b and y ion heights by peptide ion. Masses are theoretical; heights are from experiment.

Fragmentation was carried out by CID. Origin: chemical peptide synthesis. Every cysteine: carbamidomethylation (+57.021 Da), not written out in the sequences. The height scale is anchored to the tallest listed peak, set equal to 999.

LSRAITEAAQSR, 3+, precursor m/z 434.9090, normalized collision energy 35
- 461.2467 ... 999 (y4+)
- 390.2096 ... 819 (y3+)
- 532.2838 ... 729 (y5+)
- 421.7402 ... 519 (b8++)
- 386.2216 ... 410 (b7++)
- 262.1510 ... 280 (y2+)
- 541.3456 ... 280 (b5+)
- 457.2587 ... 270 (b9++)
- 266.6455 ... 230 (y5++)
- 381.6907 ... 200 (y7++)
- 231.1270 ... 190 (y4++)
- 428.2616 ... 190 (b4+)
- 661.3264 ... 190 (y6+)
- 771.4359 ... 180 (b7+)
- 642.3933 ... 170 (b6+)
- 521.2880 ... 140 (b10++)
- 595.3178 ... 140 (y11++)
- 271.1765 ... 120 (b5++)
- 214.6344 ... 90 (b4++)
- 321.7003 ... 90 (b6++)
- 551.8018 ... 80 (y10++)
- 842.4730 ... 80 (b8+)
- 331.1668 ... 70 (y6++)
- 357.2245 ... 70 (b3+)
- 762.3741 ... 60 (y7+)
- 195.6084 ... 50 (y3++)
- 201.1234 ... 40 (b2+)
- 564.8040 ... 40 (b11++)
- 175.1190 ... 30 (y1+)
- 913.5101 ... 20 (b9+)
- 473.7513 ... 10 (y9++)

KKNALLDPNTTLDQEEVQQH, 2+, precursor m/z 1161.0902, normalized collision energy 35
- 1538.7081 ... 999 (y13+)
- 783.4723 ... 619 (b7+)
- 1083.5555 ... 180 (b19++)
- 1424.7744 ... 130 (b13+)
- 880.5251 ... 110 (b8+)
- 668.4454 ... 70 (b6+)
- 897.4061 ... 70 (y7+)
- 1019.5262 ... 70 (b18++)
- 1653.7351 ... 70 (y14+)
- 1097.0427 ... 60 (y19++)
- 1012.4330 ... 50 (y8+)
- 1125.5171 ... 40 (y9+)
- 1309.7474 ... 40 (b12+)
- 1909.9866 ... 40 (b17+)
- 555.3613 ... 30 (b5+)
- 655.3774 ... 30 (b12++)
- 1766.8191 ... 30 (y15+)
- 511.2623 ... 20 (y4+)
- 640.3049 ... 20 (y5+)
- 955.4969 ... 20 (b17++)
- 994.5680 ... 20 (b9+)
- 1095.6157 ... 20 (b10+)
- 1196.6633 ... 20 (b11+)
- 1226.5648 ... 20 (y10+)
- 1327.6124 ... 20 (y11+)
- 1681.8755 ... 20 (b15+)
- 1810.9181 ... 20 (b16+)
- 412.1939 ... 10 (y3+)
- 769.3475 ... 10 (y6+)
- 1441.6554 ... 10 (y12+)
- 1552.8330 ... 10 (b14+)

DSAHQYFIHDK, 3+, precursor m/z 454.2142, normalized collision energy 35
- 579.7881 ... 999 (y9++)
- 512.2827 ... 593 (y4+)
- 411.1623 ... 542 (b4+)
- 544.2696 ... 508 (y8++)
- 607.7649 ... 457 (b10++)
- 399.1987 ... 406 (y3+)
- 659.3511 ... 237 (y5+)
- 623.3042 ... 203 (y10++)
- 425.1799 ... 186 (b7++)
- 702.2842 ... 186 (b6+)
- 550.2514 ... 135 (b9++)
- 849.3526 ... 135 (b7+)
- 203.0663 ... 119 (b2+)
- 256.6450 ... 119 (y4++)
- 262.1397 ... 85 (y2+)
- 147.1128 ... 51 (y1+)
- 351.6457 ... 51 (b6++)
- 475.7402 ... 51 (y7++)
- 822.4145 ... 51 (y6+)
- 950.4730 ... 51 (y7+)
- 200.1030 ... 34 (y3++)
- 330.1792 ... 34 (y5++)
- 481.7220 ... 34 (b8++)
- 539.2208 ... 34 (b5+)
- 962.4366 ... 34 (b8+)

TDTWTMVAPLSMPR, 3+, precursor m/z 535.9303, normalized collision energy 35
- 350.6942 ... 999 (y6++)
- 700.3810 ... 837 (y6+)
- 695.3545 ... 472 (y12++)
- 386.2127 ... 405 (y7++)
- 835.3655 ... 351 (b7+)
- 906.4026 ... 270 (b8+)
- 490.2442 ... 189 (y4+)
- 644.8307 ... 189 (y11++)
- 501.2672 ... 162 (y9++)
- 736.2971 ... 162 (b6+)
- 551.7910 ... 122 (y10++)
- 217.0819 ... 108 (b2+)
- 504.2089 ... 108 (b4+)
- 603.3283 ... 108 (y5+)
- 605.2566 ... 108 (b5+)
- 771.4182 ... 108 (y7+)
- 403.2122 ... 95 (y3+)
- 435.7469 ... 95 (y8++)
- 245.6257 ... 67 (y4++)
- 752.8680 ... 54 (y13++)
- 870.4866 ... 54 (y8+)
- 175.1190 ... 40 (y1+)
- 272.1717 ... 27 (y2+)
- 318.1296 ... 27 (b3+)